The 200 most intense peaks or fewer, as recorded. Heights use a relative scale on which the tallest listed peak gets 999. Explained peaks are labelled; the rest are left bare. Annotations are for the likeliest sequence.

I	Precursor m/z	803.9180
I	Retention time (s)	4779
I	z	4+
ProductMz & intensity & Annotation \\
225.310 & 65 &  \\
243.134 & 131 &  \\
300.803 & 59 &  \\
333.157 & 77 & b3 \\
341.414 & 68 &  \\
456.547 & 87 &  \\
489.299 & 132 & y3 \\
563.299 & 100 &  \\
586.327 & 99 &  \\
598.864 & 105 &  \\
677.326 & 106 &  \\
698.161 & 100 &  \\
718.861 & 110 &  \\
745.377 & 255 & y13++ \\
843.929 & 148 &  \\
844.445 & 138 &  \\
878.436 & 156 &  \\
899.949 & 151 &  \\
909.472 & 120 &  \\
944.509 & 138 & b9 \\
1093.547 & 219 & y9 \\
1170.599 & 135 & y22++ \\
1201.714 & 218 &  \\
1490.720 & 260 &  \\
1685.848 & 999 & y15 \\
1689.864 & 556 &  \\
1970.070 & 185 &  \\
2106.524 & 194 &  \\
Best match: FGQLNSIIANAGVLEPVGPIESTSVDDWKR
Reliability: 0.60
Runners-up: other, 0.40

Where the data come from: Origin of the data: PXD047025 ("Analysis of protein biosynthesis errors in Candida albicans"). Sample species: Candida albicans. Conditions of this sample: strain: T0; genotype: wild type; material: cells; medium: YPD; time: exponential phase (OD 1.0-1.5). The peptides come from proteins digested with trypsin. What were the spectra measured on? Q Exactive.